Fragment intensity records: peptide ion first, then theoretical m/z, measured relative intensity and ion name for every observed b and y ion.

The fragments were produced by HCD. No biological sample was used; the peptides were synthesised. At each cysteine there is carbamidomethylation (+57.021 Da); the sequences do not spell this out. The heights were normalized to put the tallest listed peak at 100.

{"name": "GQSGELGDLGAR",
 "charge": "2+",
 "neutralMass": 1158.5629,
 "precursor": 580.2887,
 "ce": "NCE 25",
 "mz": [175.119,186.087,246.156,273.119,303.178,330.141,351.201,415.722,416.262,459.183,487.749,531.289,551.778,572.267,588.310,629.289,701.394,744.316,830.437,857.400,887.458,914.421,974.490,985.458],
 "height": [3,59,3,16,11,2,1,1,12,8,9,8,2,22,66,1,48,2,11,2,41,1,100,1],
 "assignment": ["y1","b2","y2","b3","y3","b4","y7^2","y8^2","y4","b5","y10^2","y5","y11^2","b6","y6","b7","y7","b8","y8","b9","y9","b10","y10","b11"]}

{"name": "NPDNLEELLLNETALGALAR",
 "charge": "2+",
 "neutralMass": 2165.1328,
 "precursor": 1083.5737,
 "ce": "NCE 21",
 "mz": [175.119,212.103,246.156,327.130,359.240,430.277,441.173,487.299,554.257,600.383,671.420,683.299,772.468,812.342,901.510,925.426,978.026,1015.553,1026.552,1038.510,1128.637,1151.594,1241.721,1265.637,1354.805,1394.680,1483.848,1495.728,1612.891,1679.849],
 "height": [30,5,27,4,33,14,13,69,30,34,26,23,35,25,27,42,4,100,15,53,87,34,69,9,27,8,22,6,19,11],
 "assignment": ["y1","b2","y2","b3","y3","y4","b4","y5","b5","y6","y7","b6","y8","b7","y9","b8","y18^2","y10","y19^2","b9","y11","b10","y12","b11","y13","b12","y14","b13","y15","b15"]}

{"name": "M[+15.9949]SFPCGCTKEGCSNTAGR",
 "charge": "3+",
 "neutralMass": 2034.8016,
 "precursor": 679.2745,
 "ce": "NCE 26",
 "mz": [235.075,303.178,382.143,590.772,605.300,670.788,699.298,779.314,822.352,827.840,901.374,944.890,951.395],
 "height": [13,1,15,1,3,4,7,9,3,100,12,5,3],
 "assignment": ["b2","y3","b3","y11^2","y6","y12^2","y13^2","y14^2","y8","y15^2","y16^2","y17^2","y9"]}

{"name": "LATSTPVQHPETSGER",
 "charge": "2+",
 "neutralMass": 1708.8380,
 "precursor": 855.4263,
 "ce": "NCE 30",
 "mz": [175.119,185.128,286.176,474.256,549.263,618.802,669.326,712.842,763.366,775.358,798.884,912.417,935.495,1040.476,1139.544,1236.597,1337.644],
 "height": [5,8,11,4,4,93,10,12,29,71,12,38,20,16,8,100,4],
 "assignment": ["y1","b2","b3","b5","y5","y11^2","y12^2","y13^2","y14^2","y7","y15^2","y8","b9","y9","y10","y11","y12"]}

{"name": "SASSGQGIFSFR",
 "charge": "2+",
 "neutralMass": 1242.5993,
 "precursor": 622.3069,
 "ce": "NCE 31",
 "mz": [159.076,175.119,246.108,322.187,333.140,409.219,427.730,456.240,543.272,556.288,669.372,726.393,854.452,911.473,998.505,1085.537],
 "height": [56,26,16,9,4,33,6,4,7,77,18,100,25,58,48,31],
 "assignment": ["b2","y1","b3","y2","b4","y3","y7^2","y8^2","y10^2","y4","y5","y6","y7","y8","y9","y10"]}

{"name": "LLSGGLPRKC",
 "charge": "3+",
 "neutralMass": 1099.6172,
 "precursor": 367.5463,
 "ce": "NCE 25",
 "mz": [179.048,227.175,280.652,337.194,365.705,394.216,437.732,494.274,560.297,730.403,787.424,874.456],
 "height": [5,6,3,2,6,12,100,26,37,5,7,2],
 "assignment": ["y1","b2","y4^2","y5^2","y6^2","y7^2","y8^2","y9^2","y4","y6","y7","y8"]}

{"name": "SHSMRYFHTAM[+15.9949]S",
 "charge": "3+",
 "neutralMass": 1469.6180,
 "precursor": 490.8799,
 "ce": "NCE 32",
 "mz": [106.050,225.098,253.085,312.130,455.205,514.735,523.735,574.259,609.777,909.404],
 "height": [35,100,35,12,17,11,99,43,32,36],
 "assignment": ["y1","b2","y2","b3","b7^2","y8^2","b8^2","b9^2","b10^2","b7"]}

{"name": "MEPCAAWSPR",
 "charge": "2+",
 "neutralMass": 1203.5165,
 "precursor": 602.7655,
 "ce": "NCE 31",
 "mz": [175.119,261.090,272.172,359.204,424.198,472.724,545.283,616.320,687.357,847.388,944.441,1073.483],
 "height": [2,15,5,10,4,100,14,19,38,30,67,2],
 "assignment": ["y1","b2","y2","y3","y7^2","y8^2","y4","y5","y6","y7","y8","y9"]}

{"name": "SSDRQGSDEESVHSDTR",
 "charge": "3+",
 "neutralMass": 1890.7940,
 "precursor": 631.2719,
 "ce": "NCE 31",
 "mz": [175.071,175.119,276.167,308.146,357.680,391.194,401.196,417.173,446.199,465.717,478.226,481.694,530.239,546.215,574.258,589.731,615.284,631.268,631.279,659.779,707.795,714.353,718.311,751.311,801.385,808.825,833.338,859.372,930.428,962.381,1059.470,1091.424,1178.456,1277.524],
 "height": [2,3,79,24,4,2,7,3,3,4,19,4,3,3,2,4,38,100,100,1,5,7,2,2,10,39,17,1,3,10,1,7,10,14],
 "assignment": ["b2","y1","y2","y5^2","y6^2","y3","y7^2","b8^2","b4","y8^2","y4","b9^2","y9^2","b10^2","b5","b11^2","y5","y11^2","b6","y12^2","b13^2","y6","b7","b14^2","y7","b15^2","b8","y15^2","y8","b9","y9","b10","b11","b12"]}

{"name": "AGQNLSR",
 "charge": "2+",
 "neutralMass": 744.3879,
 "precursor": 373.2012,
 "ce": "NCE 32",
 "mz": [129.066,175.119,262.151,375.235,489.278,617.337,674.358],
 "height": [16,100,29,18,41,5,16],
 "assignment": ["b2","y1","y2","y3","y4","y5","y6"]}

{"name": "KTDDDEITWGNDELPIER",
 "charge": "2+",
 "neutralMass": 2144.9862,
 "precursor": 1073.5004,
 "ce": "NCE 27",
 "mz": [175.119,230.150,304.162,345.177,417.246,460.204,514.298,575.231,627.382,704.273,756.425,817.357,871.452,918.405,985.495,1009.453,1042.516,1104.484,1161.506,1228.596,1275.549,1329.643,1390.576,1442.727,1519.618,1571.770,1632.702,1686.797,1801.824,1842.839,1916.851,1971.882],
 "height": [24,6,10,16,2,31,93,32,25,21,34,67,13,33,14,4,100,37,4,56,4,85,11,22,8,18,20,14,6,2,5,5],
 "assignment": ["y1","b2","y2","b3","y3","b4","y4","b5","y5","b6","y6","b7","y7","b8","y8","y17^2","y9","b9","b10","y10","b11","y11","b12","y12","b13","y13","b14","y14","y15","b16","y16","b17"]}

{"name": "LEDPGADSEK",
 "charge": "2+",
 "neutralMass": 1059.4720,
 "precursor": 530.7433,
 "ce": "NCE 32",
 "mz": [147.113,243.134,276.155,352.167,358.161,363.187,409.680,455.214,478.214,512.235,549.251,583.272,606.273,703.326,818.353,947.395],
 "height": [3,37,1,17,21,8,6,1,5,1,3,1,13,100,45,11],
 "assignment": ["y1","b2","y2","y7^2","b3","y3","y8^2","b4","y4","b5","y5","b6","y6","y7","y8","y9"]}

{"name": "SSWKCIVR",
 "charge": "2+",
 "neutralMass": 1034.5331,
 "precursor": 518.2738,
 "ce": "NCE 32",
 "mz": [175.071,175.119,274.187,338.202,387.271,431.242,474.758,489.246,547.302,649.276,675.397,762.360,861.476,948.508],
 "height": [9,59,8,13,12,38,29,2,100,4,86,3,33,2],
 "assignment": ["b2","y1","y2","y5^2","y3","y6^2","y7^2","b4","y4","b5","y5","b6","y6","y7"]}